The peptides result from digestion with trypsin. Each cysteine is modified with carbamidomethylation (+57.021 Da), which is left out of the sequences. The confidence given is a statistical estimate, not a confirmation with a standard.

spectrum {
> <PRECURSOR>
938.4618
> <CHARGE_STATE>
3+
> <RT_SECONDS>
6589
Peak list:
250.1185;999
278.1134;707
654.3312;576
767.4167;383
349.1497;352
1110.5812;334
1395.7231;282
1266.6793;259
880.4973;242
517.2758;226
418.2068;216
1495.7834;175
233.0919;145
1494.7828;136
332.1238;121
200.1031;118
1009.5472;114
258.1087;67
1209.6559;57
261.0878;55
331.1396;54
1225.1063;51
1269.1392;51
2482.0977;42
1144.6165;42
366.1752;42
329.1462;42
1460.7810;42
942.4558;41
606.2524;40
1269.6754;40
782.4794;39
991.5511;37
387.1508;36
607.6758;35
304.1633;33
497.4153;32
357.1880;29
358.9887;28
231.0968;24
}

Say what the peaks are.
304.1633 is y2, 418.2068 is y3, 517.2758 is y4, 654.3312 is y5, 767.4167 is y6, 880.4973 is y7, 1009.5472 is y8, 1110.5812 is y9, 1209.6559 is y10, 1266.6793 is y11, 1395.7231 is y12, 1494.7828 is y13, 278.1134 is b2, 349.1497 is b3, 606.2524 is b5, 261.0878 is b2-NH3, 331.1396 is b3-H2O, 332.1238 is b3-NH3, 250.1185 is a2, 200.1031 is internal AQ, 231.0968 is internal TE, 258.1087 is internal QE, 329.1462 is internal AQE, 357.1880 is internal NNK, 387.1508 is internal QEE, 1495.7834 is y13+i

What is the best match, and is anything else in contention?
  NYAQEELDNNKVEGVTEILHVNER (prob. 0.99)

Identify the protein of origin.
Ribonuclease J (EC518_08560, A0A438XCK4, Helicobacter pylori), residues 80 to 103 (shared; other genes: 1).

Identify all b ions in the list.
b2, b3 and b5.